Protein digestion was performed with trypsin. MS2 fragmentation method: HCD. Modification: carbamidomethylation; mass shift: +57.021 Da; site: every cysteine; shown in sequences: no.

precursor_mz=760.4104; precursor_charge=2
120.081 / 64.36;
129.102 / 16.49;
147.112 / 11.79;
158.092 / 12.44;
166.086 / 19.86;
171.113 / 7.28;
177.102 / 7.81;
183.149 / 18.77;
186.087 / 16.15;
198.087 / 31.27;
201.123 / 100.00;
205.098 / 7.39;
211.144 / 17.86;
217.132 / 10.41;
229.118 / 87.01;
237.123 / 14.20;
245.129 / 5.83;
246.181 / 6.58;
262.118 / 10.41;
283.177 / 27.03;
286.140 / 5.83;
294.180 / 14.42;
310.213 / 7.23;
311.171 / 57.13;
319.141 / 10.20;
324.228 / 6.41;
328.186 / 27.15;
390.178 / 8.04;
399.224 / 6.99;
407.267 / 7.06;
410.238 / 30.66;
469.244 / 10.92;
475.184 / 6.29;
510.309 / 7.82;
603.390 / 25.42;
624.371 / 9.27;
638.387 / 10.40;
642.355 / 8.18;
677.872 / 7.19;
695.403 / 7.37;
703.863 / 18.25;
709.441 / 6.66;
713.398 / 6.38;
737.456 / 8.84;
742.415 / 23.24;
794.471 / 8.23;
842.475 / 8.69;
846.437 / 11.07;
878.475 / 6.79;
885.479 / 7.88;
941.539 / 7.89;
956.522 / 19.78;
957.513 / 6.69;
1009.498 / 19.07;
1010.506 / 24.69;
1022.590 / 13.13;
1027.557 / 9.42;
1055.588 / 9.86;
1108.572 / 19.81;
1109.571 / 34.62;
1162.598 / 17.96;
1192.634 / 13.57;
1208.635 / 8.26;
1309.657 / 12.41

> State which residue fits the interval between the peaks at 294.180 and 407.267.
The residue mass of leucine or isoleucine (L/I) is 113.084, which matches the gap of 113.087.

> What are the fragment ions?
y(1) at 147.11; y(2) at 294.18; y(3) at 407.27; y(5) at 603.39; y(10) at 1162.60; y(11) at 1309.66; y(12)^2 at 703.86; b(2) at 211.14; y(1)-H2O at 129.10; a(2) at 183.15; Imm-F at 120.08

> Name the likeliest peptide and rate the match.
LPFDDESIPVLFK
Estimated probability: 99%
Not ruled out: nothing close

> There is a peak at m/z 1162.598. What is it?
For m/z 1162.598, the assignment is y(10): the last 10 residues (DDESIPVLFK), charge 1+.